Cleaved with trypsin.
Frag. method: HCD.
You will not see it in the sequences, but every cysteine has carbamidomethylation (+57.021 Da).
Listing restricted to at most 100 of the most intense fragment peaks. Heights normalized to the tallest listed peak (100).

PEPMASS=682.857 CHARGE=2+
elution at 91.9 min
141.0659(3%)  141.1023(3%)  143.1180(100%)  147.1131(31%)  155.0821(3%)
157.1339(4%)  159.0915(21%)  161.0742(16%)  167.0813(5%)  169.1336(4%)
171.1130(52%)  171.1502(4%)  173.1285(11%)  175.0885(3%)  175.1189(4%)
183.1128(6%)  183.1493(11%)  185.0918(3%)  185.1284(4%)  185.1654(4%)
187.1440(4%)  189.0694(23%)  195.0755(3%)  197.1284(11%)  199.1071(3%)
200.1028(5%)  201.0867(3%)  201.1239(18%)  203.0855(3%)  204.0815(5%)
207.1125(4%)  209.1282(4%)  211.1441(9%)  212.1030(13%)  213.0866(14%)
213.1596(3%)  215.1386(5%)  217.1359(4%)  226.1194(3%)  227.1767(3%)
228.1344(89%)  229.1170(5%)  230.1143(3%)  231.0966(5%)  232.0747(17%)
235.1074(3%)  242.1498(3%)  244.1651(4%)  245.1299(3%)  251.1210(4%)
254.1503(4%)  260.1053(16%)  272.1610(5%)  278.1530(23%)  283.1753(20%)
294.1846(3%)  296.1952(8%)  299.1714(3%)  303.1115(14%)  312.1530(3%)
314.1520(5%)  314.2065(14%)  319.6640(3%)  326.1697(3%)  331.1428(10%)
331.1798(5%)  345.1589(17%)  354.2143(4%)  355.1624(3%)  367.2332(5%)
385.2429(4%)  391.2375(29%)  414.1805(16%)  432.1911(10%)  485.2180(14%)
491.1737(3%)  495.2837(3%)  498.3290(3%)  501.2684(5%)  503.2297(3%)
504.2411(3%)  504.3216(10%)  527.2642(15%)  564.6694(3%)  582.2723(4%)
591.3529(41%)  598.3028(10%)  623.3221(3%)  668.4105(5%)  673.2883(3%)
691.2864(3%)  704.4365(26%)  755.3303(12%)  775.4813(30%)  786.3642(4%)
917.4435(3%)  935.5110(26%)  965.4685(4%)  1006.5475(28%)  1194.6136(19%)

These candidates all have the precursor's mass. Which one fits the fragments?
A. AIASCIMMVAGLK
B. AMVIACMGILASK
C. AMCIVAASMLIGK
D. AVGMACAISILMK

AVGMACAISILMK, candidate D.

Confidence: confident, 99%
Peak identities: a2 at 143.1180, b3 at 228.1344, b2 at 171.1130, y5 at 591.3529, y1 at 147.1131, y7 at 775.4813, y3 at 391.2375, y9 at 1006.5475, y6 at 704.4365, y8 at 935.5110, int(GM) at 189.0694, y2 at 278.1530, y11 at 1194.6136, int(IS) at 201.1239, int(CAI) at 345.1589, int(AC) at 232.0747, int(GMA) at 260.1053, int(GM-CO) at 161.0742, int(ISI) at 314.2065, int(ACA) at 303.1115, int(IS-CO) at 173.1285, y4 at 504.3216, int(CAIS) at 432.1911, int(ISI-H2O) at 296.1952, int(IS-H2O) at 183.1128, int(AC-CO) at 204.0815, int(AIS) at 272.1610, int(AI-CO) at 157.1339, int(AI) at 185.1284, int(LM-CO) at 217.1359, int(AIS-H2O) at 254.1503, int(AISI) at 385.2429, int(IL) at 227.1767, int(MA-CO) at 175.0885, int(LM) at 245.1299, int(MA) at 203.0855